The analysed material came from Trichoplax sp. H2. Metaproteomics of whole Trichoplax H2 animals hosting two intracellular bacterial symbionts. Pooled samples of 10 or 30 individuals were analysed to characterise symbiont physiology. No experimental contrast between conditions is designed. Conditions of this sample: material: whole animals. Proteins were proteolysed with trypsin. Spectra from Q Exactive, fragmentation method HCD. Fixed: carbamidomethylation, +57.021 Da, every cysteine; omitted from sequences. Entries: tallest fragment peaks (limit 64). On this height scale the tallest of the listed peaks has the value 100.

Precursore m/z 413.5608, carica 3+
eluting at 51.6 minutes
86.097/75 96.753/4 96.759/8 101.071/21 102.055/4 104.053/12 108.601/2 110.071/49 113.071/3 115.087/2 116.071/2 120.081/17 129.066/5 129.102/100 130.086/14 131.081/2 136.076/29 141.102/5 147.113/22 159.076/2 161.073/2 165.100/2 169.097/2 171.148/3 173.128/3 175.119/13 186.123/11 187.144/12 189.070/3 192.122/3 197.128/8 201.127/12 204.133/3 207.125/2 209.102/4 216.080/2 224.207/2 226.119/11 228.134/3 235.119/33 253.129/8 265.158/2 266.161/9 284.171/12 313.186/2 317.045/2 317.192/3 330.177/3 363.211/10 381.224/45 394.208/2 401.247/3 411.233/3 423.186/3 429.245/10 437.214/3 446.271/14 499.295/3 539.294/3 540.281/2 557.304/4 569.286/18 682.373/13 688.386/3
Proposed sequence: GKGSVQLGMPHK
ID confidence: 99%
Modified residues: none; Formula: C53H91N17O15S; Calculated mass: 1237.6601 Da; Precursor error: +0.4 ppm; Explained intensity: 72%; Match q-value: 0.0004; Source protein: Large ribosomal subunit protein eL21 (TRIADDRAFT_37276, B3RMF8); Location: 44-55; Precursor neutral mass: 1237.661 Da; Residues the ladder does not order: G1-K2, G3-S4, G8-M9
Matched peaks:
86.097: imm. L/I
101.071: imm. Q
104.053: imm. M
110.071: imm. H
113.071: b3-H2O²⁺
129.102: y1-H2O
130.086: y1-NH3
147.113: y1
161.073: internal-GM-CO
169.097: b2-NH3
186.123: b2
189.070: internal-GM
207.125: internal-PH-CO
226.119: b3-NH3
228.134: internal-VQ
235.119: internal-PH
266.161: y2-H2O
284.171: y2
330.177: b4
363.211: y3-H2O
381.224: y3
411.233: b5-H2O
429.245: b5
539.294: b6-H2O
540.281: b6-NH3
557.304: b6
569.286: y5
682.373: y6